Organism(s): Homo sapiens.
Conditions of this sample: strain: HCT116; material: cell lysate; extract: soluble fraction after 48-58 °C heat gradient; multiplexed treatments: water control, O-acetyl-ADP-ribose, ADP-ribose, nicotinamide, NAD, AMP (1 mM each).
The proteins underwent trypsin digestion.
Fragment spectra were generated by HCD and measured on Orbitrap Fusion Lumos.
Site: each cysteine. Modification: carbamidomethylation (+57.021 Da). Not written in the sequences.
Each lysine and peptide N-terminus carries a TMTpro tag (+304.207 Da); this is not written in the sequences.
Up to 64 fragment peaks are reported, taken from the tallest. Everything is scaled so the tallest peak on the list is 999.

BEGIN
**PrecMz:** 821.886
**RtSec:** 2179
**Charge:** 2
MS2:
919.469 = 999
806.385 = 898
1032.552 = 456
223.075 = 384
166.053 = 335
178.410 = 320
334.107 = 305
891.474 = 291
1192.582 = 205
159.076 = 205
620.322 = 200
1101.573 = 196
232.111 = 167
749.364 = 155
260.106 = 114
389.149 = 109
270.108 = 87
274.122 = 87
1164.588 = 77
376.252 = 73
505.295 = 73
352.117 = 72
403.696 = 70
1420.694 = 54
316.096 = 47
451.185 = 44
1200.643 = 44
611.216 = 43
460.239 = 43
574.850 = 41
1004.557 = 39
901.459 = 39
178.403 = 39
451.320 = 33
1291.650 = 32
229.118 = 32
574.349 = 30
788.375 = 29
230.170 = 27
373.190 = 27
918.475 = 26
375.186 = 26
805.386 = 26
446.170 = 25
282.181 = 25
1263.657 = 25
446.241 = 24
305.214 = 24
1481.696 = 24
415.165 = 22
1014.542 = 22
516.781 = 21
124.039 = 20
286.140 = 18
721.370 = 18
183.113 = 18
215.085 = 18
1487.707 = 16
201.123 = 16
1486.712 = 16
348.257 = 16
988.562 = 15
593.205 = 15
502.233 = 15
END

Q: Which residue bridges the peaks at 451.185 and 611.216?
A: Peak-to-peak difference 160.031; matches cysteine (C) with carbamidomethylation, residue mass 160.031.

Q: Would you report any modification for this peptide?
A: The answer is yes: oxidation on M12.

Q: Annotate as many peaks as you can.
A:
166.053 y1 +M[+15.9949]
223.075 y2 +G
352.117 y3 +E
451.185 y4 +V
611.216 y5 +C
376.252 b1 +A
505.295 b2 +E
620.322 b3 +D
749.364 b4 +E
806.385 b5 +G
919.469 b6 +I
1032.552 b7 +I
1192.582 b8 +C
1291.650 b9 +V
1420.694 b10 +E
159.076 y2-CH4SO
334.107 y3-H2O
593.205 y5-H2O
788.375 b5-H2O
901.459 b6-H2O
1014.542 b7-H2O
348.257 a1
721.370 a4
891.474 a6
1004.557 a7
1164.588 a8
1263.657 a9
201.123 int VE-CO
229.118 int VE
232.111 int CV-CO
260.106 int CV
274.122 int IC
286.140 int VEG
373.190 int ICV
389.149 int CVE
446.170 int CVEG
502.233 int ICVE
305.214 tag ion

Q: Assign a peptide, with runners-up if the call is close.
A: AEDEGIICVEGM[+15.9949] 99%